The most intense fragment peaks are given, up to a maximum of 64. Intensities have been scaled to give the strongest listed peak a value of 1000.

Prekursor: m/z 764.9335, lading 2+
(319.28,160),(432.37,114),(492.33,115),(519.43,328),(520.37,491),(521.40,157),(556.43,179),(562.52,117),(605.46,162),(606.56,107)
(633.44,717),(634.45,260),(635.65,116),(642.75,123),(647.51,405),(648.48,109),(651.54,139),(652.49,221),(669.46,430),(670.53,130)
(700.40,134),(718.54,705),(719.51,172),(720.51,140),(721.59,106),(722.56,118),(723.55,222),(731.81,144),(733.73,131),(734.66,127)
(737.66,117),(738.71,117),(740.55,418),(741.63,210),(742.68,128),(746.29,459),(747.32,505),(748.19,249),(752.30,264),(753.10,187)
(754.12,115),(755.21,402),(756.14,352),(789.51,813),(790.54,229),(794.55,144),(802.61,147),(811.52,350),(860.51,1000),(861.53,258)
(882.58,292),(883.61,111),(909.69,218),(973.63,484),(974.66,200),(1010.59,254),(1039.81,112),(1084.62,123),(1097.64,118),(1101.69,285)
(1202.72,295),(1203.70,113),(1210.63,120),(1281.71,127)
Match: INVTQLAAAQSLATK (confidence 99%)
Mods: none | Precursor mass error: -6.3 ppm | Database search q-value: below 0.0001 | Order taken from the database: I1-V3, T14-K15
Interpreted peaks:
319.28 y3
432.37 y4
519.43 y5
556.43 b5
647.51 y6
648.48 y6 isotope
651.54 b6-H2O or y13^2
652.49 b6-NH3
669.46 b6
670.53 b6 isotope
718.54 y7
719.51 y7 isotope
722.56 b7-H2O
723.55 b7-NH3
740.55 b7
741.63 b7 isotope
789.51 y8
790.54 y8 isotope
794.55 b8-NH3
811.52 b8
860.51 y9
861.53 y9 isotope
882.58 b9
883.61 b9 isotope
973.63 y10
974.66 y10 isotope
1010.59 b10
1084.62 y11-NH3
1097.64 b11
1101.69 y11
1202.72 y12
1203.70 y12 isotope
1210.63 b12
1281.71 b13

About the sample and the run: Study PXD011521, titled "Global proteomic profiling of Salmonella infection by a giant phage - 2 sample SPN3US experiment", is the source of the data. Enzymatic digestion was performed using trypsin. The mass spectrometer used for acquisition was LTQ Orbitrap Velos. Fragment tolerance: 0.5 m/z.